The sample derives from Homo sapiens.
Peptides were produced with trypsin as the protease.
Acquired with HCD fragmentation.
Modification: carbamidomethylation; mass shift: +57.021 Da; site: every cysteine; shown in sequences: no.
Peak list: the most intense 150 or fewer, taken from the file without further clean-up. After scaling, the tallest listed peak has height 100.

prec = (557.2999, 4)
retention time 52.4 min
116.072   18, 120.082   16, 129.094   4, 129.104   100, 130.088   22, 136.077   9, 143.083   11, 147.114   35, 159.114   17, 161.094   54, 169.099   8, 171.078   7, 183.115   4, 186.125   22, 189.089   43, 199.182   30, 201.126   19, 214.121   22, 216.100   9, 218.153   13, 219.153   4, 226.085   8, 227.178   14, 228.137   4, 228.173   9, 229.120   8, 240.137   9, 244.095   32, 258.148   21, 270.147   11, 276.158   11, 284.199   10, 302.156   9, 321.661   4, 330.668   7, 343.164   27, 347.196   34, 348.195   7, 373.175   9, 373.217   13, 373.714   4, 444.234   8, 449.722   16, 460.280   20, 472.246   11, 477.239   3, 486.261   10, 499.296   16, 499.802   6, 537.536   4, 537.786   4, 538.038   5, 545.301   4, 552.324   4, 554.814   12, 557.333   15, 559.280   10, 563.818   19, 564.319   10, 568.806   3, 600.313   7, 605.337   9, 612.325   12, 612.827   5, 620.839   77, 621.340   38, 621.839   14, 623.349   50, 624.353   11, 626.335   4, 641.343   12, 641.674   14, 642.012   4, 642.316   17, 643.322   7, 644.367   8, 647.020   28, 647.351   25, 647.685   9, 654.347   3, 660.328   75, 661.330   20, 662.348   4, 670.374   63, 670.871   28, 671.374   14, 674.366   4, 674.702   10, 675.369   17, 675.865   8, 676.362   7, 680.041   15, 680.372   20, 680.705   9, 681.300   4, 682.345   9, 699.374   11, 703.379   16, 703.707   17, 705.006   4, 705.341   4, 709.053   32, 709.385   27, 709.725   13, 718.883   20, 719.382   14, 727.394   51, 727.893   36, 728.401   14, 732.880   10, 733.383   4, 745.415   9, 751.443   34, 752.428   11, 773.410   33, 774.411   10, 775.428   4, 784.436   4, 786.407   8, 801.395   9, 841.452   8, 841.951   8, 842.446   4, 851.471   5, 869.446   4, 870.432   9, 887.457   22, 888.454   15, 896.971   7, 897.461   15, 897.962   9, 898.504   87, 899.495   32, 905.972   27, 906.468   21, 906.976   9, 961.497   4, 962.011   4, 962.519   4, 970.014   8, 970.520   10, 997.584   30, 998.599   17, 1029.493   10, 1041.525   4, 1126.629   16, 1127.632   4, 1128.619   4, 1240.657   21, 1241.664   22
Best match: TSVKEDLNVNEVFKYLAEK, probability 0.99
PTMs: none | Precursor mass error: +5.6 ppm | Explained intensity: 78% | Source protein: Ras-related protein Rab-23 (RAB23, Q9ULC3) | Protein's organism: Homo sapiens | Precursor neutral mass: 2225.170 Da | Residues the ladder does not order: none
Fragment ions:
imm F 120.082
y1-18 129.104
y1-17 130.088
imm Y 136.077
y1 147.114
a2 161.094
b2-18 171.078
NV-28 internal 186.125
b2 189.089
DL-28 internal 201.126
NV internal 214.121
NE-28 internal 216.100
NE-18 internal 226.085
LN internal 228.137
VK internal 228.173
DL internal 229.120
NE internal 244.095
y2-18 258.148
b3-18 270.147
y2 276.158
b6-18(2+) 321.661
b6(2+) 330.668
DLN internal 343.164
y3 347.196
YLA internal 348.195
KED internal 373.175
b8(2+) 444.234
y4 460.280
VKED internal 472.246
YLAE internal 477.239
KEDL internal 486.261
y8(2+) 499.296
y8(2+)+i 499.802
b5 545.301
FKYL internal 552.324
y9-18(2+) 554.814
y9(2+) 563.818
y9(2+)+i 564.319
y5-18 605.337
y10-17(2+) 612.325
y10-17(2+)+i 612.827
y10(2+) 620.839
y10(2+)+i 621.340
y10(2+)+2i 621.839
y5 623.349
y5+i 624.353
b6-18 642.316
b6-18+i 643.322
y16(3+) 647.020
y16(3+)+i 647.351
y16(3+)+2i 647.685
b6 660.328
b6+i 661.330
y11(2+) 670.374
y11(2+)+i 670.871
y11(2+)+2i 671.374
y17(3+) 680.041
y17(3+)+i 680.372
y17(3+)+2i 680.705
y18(3+) 709.053
y18(3+)+i 709.385
y18(3+)+2i 709.725
y12-17(2+) 718.883
y12-17(2+)+i 719.382
y12(2+) 727.394
y12(2+)+i 727.893
y12(2+)+2i 728.401
a7 745.415
y6 751.443
b7 773.410
b7+i 774.411
y13-17(2+) 775.428
y14(2+) 841.452
y14(2+)+i 841.951
y14(2+)+2i 842.446
b8-18 869.446
b8-17 870.432
b8 887.457
b8+i 888.454
y15-18(2+) 896.971
y15-17(2+) 897.461
y15-17(2+)+i 897.962
y7 898.504
y15(2+) 905.972
y15(2+)+i 906.468
y15(2+)+2i 906.976
y16(2+) 970.014
y16(2+)+i 970.520
y8 997.584
y9 1126.629
y9+i 1127.632
y10 1240.657
y10+i 1241.664